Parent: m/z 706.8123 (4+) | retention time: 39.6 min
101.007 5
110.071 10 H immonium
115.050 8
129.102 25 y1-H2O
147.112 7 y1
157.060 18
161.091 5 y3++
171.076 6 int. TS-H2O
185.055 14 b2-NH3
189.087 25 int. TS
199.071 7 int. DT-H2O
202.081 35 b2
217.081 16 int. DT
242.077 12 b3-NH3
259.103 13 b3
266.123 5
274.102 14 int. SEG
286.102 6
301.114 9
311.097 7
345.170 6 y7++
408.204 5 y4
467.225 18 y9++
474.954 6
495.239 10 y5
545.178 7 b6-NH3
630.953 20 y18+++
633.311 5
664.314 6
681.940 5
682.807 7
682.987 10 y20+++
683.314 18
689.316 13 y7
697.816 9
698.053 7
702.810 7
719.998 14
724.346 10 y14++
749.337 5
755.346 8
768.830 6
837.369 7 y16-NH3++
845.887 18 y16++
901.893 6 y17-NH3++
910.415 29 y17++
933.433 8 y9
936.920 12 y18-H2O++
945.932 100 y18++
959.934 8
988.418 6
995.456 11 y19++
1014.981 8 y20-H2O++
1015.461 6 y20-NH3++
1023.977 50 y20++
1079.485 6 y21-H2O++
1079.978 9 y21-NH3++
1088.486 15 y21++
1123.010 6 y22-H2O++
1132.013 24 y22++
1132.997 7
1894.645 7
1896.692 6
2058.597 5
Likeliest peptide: SNGSDTSEGVAENERPSSSPFGHSSSSK (99%)
Modified residues: none
Theoretical neutral mass: 2823.2180 Da
Matched intensity: 75%
Bond coverage: 16 of 27
Observed mass: 2823.220 Da
Residues whose order the peaks leave open: S1-N2, S4-T6, N13-E14, R15-S19, P20-F21, G22-H23

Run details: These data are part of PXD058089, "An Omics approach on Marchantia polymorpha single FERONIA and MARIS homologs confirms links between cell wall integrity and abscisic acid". Derived from Marchantia polymorpha. Sample conditions: run type: fraction series; material: thallus with rhizoids; pooled conditions: Tak-1, Tak-2, Mpfer-1, Mpmri-1; extract: strong cation exchange fractionation; fraction: SCX fraction 8. Cleavage enzyme: trypsin. Mass spectrometer Q Exactive Plus, fragmentation HCD.